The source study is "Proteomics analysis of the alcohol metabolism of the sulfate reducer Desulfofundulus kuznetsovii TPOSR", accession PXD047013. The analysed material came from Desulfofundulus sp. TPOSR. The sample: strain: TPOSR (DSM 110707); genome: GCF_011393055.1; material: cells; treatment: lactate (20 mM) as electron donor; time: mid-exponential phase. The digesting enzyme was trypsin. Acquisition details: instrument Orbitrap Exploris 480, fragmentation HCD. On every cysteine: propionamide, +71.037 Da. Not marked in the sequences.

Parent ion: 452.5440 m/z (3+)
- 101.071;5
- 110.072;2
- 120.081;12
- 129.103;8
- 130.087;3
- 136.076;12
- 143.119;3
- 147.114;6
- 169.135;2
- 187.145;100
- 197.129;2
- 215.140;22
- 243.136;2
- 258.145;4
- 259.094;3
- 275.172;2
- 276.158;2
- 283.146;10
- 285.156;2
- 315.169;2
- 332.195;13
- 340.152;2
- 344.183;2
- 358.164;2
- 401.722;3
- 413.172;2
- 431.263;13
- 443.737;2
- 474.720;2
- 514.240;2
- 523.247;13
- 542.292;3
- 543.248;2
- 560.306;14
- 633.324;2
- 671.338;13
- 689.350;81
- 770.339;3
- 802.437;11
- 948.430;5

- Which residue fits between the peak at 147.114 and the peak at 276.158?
  The spacing of 129.044 matches glutamate (E), whose residue mass is 129.043.

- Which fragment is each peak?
  * 147.114 = y1
* 276.158 = y2
* 633.324 = y5
* 948.430 = y8
* 474.720 = y8 2+
* 523.247 = y9 2+
* 129.103 = y1-H2O
* 130.087 = y1-NH3
* 258.145 = y2-H2O
* 514.240 = y9-H2O 2+
* 283.146 = a2
* 120.081 = immonium F
* 136.076 = immonium Y

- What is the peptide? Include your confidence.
  FYPGEEKNDEK (confidence 0.99)
Apparently also in the isolation window: TLEEVGQK [z=2] - b2 215.140, y2 275.172, y3 332.195, b3 344.183, y4 431.263, y5 560.306, y6 689.350, y7 802.437